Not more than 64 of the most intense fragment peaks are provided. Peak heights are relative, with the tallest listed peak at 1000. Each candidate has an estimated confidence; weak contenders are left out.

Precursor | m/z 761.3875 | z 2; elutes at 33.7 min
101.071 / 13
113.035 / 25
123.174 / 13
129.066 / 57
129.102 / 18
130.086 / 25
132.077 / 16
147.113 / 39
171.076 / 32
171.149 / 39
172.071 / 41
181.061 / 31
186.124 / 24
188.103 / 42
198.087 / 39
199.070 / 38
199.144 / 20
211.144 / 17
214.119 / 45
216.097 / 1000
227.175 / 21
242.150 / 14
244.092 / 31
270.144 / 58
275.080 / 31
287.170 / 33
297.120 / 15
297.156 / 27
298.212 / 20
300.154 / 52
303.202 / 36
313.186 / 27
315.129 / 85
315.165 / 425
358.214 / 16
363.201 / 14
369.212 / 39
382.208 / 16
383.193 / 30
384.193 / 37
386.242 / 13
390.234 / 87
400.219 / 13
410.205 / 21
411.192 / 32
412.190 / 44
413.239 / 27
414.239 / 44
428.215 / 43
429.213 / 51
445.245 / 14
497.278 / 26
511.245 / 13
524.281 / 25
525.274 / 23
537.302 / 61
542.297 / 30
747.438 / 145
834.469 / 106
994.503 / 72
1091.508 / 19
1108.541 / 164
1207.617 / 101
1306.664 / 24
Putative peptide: TNVVNC(+57.02)SPLFSGVK (0.99)
Theoretical neutral mass: 1520.7657 Da
Precursor mass error: -3.5 ppm
Share of listed intensity explained: 73%
Taxon: Salmo salar
Annotation:
m/z 216.097: b2
m/z 315.165: b3
m/z 1108.541: y10
m/z 747.438: y7
m/z 834.469: y8
m/z 1207.617: y11
m/z 390.234: y4
m/z 994.503: y9
m/z 537.302: y5
m/z 214.119: int NV
m/z 414.239: b4
m/z 188.103: a2
m/z 147.113: y1
m/z 198.087: b2-H2O
m/z 171.149: int VV-CO
m/z 199.070: b2-NH3
m/z 303.202: y3
m/z 287.170: a3
m/z 275.080: int NC(+57.02)
m/z 313.186: int NVV
m/z 297.156: b3-H2O
m/z 130.086: y1-NH3
m/z 186.124: int NV-CO
m/z 199.144: int VV
m/z 1091.508: y10-NH3
m/z 129.102: y1-H2O
m/z 211.144: int PL
m/z 358.214: int PLF
m/z 445.245: int SPLF
m/z 386.242: a4
m/z 511.245: b5-NH3

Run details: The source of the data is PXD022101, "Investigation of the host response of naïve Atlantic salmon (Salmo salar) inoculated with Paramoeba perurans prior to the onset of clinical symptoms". Sample source (organism): Salmo salar. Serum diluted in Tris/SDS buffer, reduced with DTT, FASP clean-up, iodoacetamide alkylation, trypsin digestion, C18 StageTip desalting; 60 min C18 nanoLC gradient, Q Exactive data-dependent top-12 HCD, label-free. The sample: material: blood serum. Peptides were generated by digestion with trypsin. Precursors were fragmented using HCD; instrument: Q Exactive.